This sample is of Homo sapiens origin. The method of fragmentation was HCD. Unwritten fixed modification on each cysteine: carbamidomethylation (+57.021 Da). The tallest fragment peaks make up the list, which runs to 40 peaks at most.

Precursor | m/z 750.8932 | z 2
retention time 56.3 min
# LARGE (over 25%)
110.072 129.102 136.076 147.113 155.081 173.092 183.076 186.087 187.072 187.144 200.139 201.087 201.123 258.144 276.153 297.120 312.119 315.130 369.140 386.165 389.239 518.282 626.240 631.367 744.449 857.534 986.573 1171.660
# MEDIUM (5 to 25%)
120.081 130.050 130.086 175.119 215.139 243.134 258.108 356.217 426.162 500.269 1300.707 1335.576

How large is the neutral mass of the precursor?
M = (m/z − 1.00728) × 2 = 1499.772 Da.

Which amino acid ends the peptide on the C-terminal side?
The residue is lysine (K).

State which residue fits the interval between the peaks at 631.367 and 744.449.
The residue matching the gap of 113.082 is leucine or isoleucine (L/I), residue mass 113.084.

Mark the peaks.
y1 (147.11) | y2 (276.15) | y3 (389.24) | y4 (518.28) | y5 (631.37) | y6 (744.45) | y7 (857.53) | y8 (986.57) | y10 (1171.66) | y11 (1300.71) | b2 (201.09) | y1-H2O (129.10) | y1-NH3 (130.09) | y2-H2O (258.14) | y4-H2O (500.27) | b2-H2O (183.08) | b3-H2O (312.12) | b4-H2O (369.14) | b6-H2O (626.24) | a2 (173.09) | internal-GQ (186.09) | internal-EG (187.07) | internal-EL-CO (215.14) | internal-EL (243.13) | internal-QE (258.11) | internal-EGQ-H2O (297.12) | internal-EGQ (315.13) | internal-ELL (356.22) | internal-AEGQ (386.17)

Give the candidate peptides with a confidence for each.
EAEGQELLLELEK
Certainty: very high

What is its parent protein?
Disintegrin and metalloproteinase domain-containing protein 33 (ADAM33, Q9BZ11), residues 71 to 83.